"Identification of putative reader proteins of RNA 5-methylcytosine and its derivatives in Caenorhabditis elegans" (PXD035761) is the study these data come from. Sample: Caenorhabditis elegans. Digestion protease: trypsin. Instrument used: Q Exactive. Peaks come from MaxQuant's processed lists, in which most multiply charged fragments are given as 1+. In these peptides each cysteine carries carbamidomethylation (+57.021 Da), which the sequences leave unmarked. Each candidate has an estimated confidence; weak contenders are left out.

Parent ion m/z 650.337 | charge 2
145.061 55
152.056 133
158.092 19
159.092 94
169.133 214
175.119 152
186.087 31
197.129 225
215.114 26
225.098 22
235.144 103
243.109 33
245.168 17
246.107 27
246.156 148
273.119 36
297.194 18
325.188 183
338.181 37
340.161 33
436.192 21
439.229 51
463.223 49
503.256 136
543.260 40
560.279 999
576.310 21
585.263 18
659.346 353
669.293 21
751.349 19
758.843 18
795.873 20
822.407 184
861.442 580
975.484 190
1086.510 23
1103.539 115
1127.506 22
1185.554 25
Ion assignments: y1 = 175.119; y5 = 463.223; y6 = 576.310; y9 = 861.442; y10 = 975.484; y11 = 1103.539; b2 = 197.129; b3 = 325.188; b4 = 439.229; y1-NH3 = 158.092; y2-NH3 = 215.114; y11-NH3 = 1086.510; a2 = 169.133; a3 = 297.194; internal-SG = 145.061; internal-QN = 243.109; internal-QNP = 340.161
Interpretation: [Delta:H(2)C(2)]-VAQNPTSISSGGR
Assignment confidence: 0.85
Also possible: something unlisted, probability 0.15
Modified residues: an acetaldehyde adduct on the N-terminus | Theoretical neutral mass: 1298.6579 Da | Intensity explained: 44% | Cleavages seen: 6 of 12 | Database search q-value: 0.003 | Order not shown by the fragments: V1-A2, P5-S7, S9-G12